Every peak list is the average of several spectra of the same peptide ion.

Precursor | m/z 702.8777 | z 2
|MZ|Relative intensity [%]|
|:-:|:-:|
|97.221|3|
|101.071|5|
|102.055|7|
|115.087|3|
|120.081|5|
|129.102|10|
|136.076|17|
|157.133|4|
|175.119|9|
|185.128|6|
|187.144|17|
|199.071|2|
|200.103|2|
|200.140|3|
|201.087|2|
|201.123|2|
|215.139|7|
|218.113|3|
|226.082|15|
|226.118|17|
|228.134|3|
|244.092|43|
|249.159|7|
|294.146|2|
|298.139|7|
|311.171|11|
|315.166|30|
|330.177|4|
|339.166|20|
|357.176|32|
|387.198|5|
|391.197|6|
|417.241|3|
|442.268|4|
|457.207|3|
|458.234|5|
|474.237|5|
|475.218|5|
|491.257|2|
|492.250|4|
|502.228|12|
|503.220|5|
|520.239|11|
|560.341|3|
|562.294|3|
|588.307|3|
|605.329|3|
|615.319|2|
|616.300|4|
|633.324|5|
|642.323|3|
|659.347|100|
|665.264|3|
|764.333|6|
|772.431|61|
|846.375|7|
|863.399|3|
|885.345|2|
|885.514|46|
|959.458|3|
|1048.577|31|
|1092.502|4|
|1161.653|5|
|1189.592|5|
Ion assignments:
175.119	y1 +R
491.257	y4 +SQT
562.294	y5 +A
659.347	y6 +P
330.177	y6^2
772.431	y7 +L
885.514	y8 +I
1048.577	y9 +Y
1161.653	y10 +L
244.092	b2 +EN
357.176	b3 +L
520.239	b4 +Y
633.324	b5 +I
387.198	y3-NH3
642.323	y6-NH3
226.082	b2-H2O
339.166	b3-H2O
502.228	b4-H2O
615.319	b5-H2O
616.300	b5-NH3
102.055	a1
492.250	a4
605.329	a5
200.140	internal NL-CO
228.134	internal NL
391.197	internal NLY
101.071	imm Q
136.076	imm Y
Candidate peptides:
  ENLYILPASQTR, firm, 99%
Calculated mass: 1403.7409 Da
Intensity explained: 69%
Cleavages seen: 8 of 11
Species: Escherichia coli
Residues the ladder does not order: E1-N2, S9-T11

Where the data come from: In terms of species, the sample is from Escherichia coli. Dissociation method: HCD.